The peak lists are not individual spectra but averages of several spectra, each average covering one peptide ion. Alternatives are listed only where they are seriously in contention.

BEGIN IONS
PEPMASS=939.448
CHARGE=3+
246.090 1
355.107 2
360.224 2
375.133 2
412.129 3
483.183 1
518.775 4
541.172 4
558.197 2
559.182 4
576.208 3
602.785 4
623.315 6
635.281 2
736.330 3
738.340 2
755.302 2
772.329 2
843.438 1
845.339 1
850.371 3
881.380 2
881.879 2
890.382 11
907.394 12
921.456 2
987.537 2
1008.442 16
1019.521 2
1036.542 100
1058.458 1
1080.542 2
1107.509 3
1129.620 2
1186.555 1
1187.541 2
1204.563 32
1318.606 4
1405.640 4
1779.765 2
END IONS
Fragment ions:
| m/z | ion |
|---|---|
| 246.090 | int(GMG) |
| 360.224 | y3+ |
| 375.133 | int(GMGE) |
| 602.785 | y11++ |
| 635.281 | y5+ |
| 736.330 | y6+ |
| 850.371 | y7+ |
| 881.380 | y17-H2O++ |
| 881.879 | y17-NH3++ |
| 890.382 | y17++ |
| 907.394 | y8+ |
| 1008.442 | y9+ |
| 1107.509 | y10+ |
| 1186.555 | y11-H2O+ |
| 1187.541 | y11-NH3+ |
| 1204.563 | y11+ |
| 1318.606 | y12+ |
| 1405.640 | y13+ |
| 1779.765 | y17+ |
Proposed peptide: GIPADK[+27.9949]ISARGMGESNPVTGNTC[+57.0215]DNVK
Est. probability: 0.55
Not ruled out: [+27.9949]-GIPADKISARGMGESNPVTGNTC[+57.0215]DNVK [0.25]; GIPADKIS[+27.9949]ARGMGESNPVTGNTC[+57.0215]DNVK [0.10]
Positional isomers that this scan does not fully resolve.

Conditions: Organism: Escherichia coli. The experiment used HCD for fragmentation.